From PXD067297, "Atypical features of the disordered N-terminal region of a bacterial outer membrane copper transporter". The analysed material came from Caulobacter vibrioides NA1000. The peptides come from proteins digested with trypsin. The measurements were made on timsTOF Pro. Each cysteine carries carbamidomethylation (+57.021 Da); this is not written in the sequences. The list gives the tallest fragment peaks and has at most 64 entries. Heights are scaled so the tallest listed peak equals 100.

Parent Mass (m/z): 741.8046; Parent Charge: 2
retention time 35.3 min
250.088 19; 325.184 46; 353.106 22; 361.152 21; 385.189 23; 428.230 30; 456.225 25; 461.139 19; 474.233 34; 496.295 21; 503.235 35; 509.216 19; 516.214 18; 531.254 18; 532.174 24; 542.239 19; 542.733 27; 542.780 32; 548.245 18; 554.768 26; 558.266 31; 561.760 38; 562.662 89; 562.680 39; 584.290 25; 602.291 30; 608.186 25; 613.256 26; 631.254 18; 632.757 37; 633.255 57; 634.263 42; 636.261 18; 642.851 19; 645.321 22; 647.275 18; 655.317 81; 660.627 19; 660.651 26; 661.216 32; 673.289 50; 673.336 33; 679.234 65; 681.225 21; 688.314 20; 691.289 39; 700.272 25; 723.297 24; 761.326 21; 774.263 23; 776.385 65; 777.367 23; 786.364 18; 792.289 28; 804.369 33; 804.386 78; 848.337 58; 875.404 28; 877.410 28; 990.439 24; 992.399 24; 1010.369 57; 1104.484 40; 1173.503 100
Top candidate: AAMSLCGLADNCAE [99%]
PTMs: only the fixed ones
Mass error: -0.2 ppm
Matched intensity: 23%
Bonds covered: 8 of 13
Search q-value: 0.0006
From protein: CheE protein (cheE, A0A0H3C6W4)
Protein positions: 94-107
Organism: Caulobacter vibrioides
Precursor neutral mass: 1481.595 Da
Fragment annotation: 361.152 is b(4); 456.225 is b(5)-H2O; 461.139 is ADNC internal; 474.233 is b(5); 608.186 is y(5); 634.263 is b(6); 661.216 is y(6)-H2O; 673.289 is b(7)-H2O; 679.234 is y(6); 691.289 is b(7); 786.364 is b(8)-H2O; 804.369 is b(8); 875.404 is b(9); 990.439 is b(10); 1104.484 is b(11)